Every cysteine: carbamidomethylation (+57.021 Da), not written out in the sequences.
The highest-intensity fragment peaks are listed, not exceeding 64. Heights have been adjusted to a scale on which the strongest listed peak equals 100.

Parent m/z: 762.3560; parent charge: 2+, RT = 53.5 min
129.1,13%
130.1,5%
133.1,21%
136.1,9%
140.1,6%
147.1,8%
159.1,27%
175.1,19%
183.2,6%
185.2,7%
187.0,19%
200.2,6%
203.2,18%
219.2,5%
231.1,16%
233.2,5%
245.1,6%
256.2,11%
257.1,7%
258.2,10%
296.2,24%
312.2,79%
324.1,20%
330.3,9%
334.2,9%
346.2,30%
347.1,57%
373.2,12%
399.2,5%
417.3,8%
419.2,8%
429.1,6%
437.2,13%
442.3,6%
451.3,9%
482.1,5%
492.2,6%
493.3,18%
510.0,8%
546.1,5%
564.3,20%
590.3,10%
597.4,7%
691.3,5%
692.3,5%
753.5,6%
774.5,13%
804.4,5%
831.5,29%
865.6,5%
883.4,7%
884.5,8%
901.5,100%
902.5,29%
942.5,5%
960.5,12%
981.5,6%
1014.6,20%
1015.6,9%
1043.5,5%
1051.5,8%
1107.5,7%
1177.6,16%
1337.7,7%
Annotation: 129.1 = y1-18 | 147.1 = y1 | 203.2 = a2 | 231.1 = b2 | 258.2 = y2-17 | 346.2 = b3 or y3 | 399.2 = b4-18 | 417.3 = b4 | 493.3 = y4 | 564.3 = y5 | 753.5 = parent-18^2+ | 774.5 = y7 | 831.5 = y8 | 960.5 = y9 | 1107.5 = y10
Peptide: TEDAM[+15.9949]EGPLAFAQK - near certain
Modifications: oxidation on M5 | Chemical formula: C65H102N16O24S | Error: +0.1 ppm | Matched intensity: 24% | Bond coverage: 8 of 13 | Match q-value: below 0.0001 | Measured neutral mass: 1522.697 Da | Order taken from the database: T1-E2, D3-A4, P8-L9, F11-Q13

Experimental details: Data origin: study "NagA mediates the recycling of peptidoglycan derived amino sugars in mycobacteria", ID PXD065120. The sample was taken from Mycolicibacterium smegmatis. Protein digestion was performed with trypsin. Tandem mass spectra were obtained on Orbitrap Fusion. Low-resolution MS/MS; allow 0.5 m/z on fragment masses.